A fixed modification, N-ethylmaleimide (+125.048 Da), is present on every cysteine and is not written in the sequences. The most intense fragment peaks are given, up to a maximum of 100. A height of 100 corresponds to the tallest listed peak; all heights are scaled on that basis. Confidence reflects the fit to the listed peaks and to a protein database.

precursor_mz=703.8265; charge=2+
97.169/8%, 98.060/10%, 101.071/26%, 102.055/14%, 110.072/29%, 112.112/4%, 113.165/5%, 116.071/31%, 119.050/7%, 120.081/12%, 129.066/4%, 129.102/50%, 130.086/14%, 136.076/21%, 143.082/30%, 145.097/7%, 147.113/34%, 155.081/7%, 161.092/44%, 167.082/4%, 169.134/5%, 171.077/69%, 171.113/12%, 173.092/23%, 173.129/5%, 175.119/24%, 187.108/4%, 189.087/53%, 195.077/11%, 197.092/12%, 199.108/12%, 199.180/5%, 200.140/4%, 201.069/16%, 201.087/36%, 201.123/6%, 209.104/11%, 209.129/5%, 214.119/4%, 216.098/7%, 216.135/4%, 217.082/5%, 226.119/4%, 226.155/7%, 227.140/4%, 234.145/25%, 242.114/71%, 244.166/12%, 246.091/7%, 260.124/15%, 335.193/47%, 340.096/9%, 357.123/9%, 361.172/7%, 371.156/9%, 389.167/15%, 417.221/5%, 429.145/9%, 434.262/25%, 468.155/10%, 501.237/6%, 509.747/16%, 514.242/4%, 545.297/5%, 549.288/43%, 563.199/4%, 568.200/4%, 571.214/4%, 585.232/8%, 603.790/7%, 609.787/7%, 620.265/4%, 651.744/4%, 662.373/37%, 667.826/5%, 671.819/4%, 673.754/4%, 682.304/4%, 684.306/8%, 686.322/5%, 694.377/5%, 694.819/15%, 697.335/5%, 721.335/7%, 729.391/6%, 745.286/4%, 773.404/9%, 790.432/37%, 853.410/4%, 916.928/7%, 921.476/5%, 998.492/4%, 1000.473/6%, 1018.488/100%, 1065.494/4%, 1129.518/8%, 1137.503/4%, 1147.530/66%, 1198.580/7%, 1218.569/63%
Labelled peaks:
101.071 → Imm-Q
102.055 → Imm-E
129.102 → y1-H2O
130.086 → y1-NH3
145.097 → internal-TA-CO
147.113 → y1
155.081 → internal-TA-H2O
161.092 → a2
171.077 → b2-H2O
173.092 → internal-TA
173.129 → internal-VT-CO
189.087 → b2
201.087 → internal-AE
201.123 → internal-VT
216.135 → y2-H2O
234.145 → y2
242.114 → b3-H2O
260.124 → b3
335.193 → y3
357.123 → internal-CQ
361.172 → a4
371.156 → b4-H2O
389.167 → b4
429.145 → internal-AEC
434.262 → y4
501.237 → y8-NH3^2+
509.747 → y8^2+
549.288 → y5
585.232 → internal-CQLD
609.787 → y10^2+
662.373 → y6
694.819 → precursor-H2O^2+
745.286 → b6
773.404 → y7-NH3
790.432 → y7
1000.473 → y8-H2O
1018.488 → y8
1129.518 → y9-H2O
1147.530 → y9
1218.569 → y10
Rank 1: STAECQLDVTSK [99%]
Modifications: only the fixed ones
Error: -0.8 ppm
Backbone bonds with an ion: 10 of 11
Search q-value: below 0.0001
Protein: Protein kintoun (Nop17l, Q0E9G3)
Position in protein: 299-310
Precursor neutral mass: 1405.638 Da
Order not fixed by the main ion series: S1-T2

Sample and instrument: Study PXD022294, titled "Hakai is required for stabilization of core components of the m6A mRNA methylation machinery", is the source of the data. Material from Drosophila melanogaster was analysed. Sample details: strain: S2R+; material: cells; genotype: control knockdown (lacZ dsRNA). The proteins underwent trypsin digestion. The instrument in this experiment was Q Exactive Plus; ions were fragmented by HCD.